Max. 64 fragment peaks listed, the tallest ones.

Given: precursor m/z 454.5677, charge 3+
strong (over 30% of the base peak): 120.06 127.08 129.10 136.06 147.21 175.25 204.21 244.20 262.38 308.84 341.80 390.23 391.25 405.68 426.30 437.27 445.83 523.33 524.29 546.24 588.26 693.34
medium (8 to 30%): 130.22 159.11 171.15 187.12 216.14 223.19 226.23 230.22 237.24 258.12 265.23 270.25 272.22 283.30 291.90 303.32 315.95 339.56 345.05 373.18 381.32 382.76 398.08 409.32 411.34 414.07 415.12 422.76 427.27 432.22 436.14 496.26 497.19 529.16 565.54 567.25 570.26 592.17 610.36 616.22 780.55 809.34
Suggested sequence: EGATEEEKLLSR
Certainty: more likely than not, 80%
Next best: SNGHTLTQPPGPR (less likely, 10%)
Measured neutral mass: 1360.681 Da
Peak annotations (best match):
175.25 y1
262.38 y2
616.22 y5
373.18 y6²⁺
588.26 y10²⁺
187.12 b2
258.12 b3
159.11 a2
308.84 y5²⁺ or b6²⁺

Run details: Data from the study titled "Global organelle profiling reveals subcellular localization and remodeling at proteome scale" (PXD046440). The study's record names Homo sapiens and Human coronavirus OC43. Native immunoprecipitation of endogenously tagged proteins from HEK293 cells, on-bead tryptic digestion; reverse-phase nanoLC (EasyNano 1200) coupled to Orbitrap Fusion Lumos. The sample was digested using trypsin. Measured on Orbitrap Fusion Lumos (HCD). Fragment tolerance: 0.5 m/z.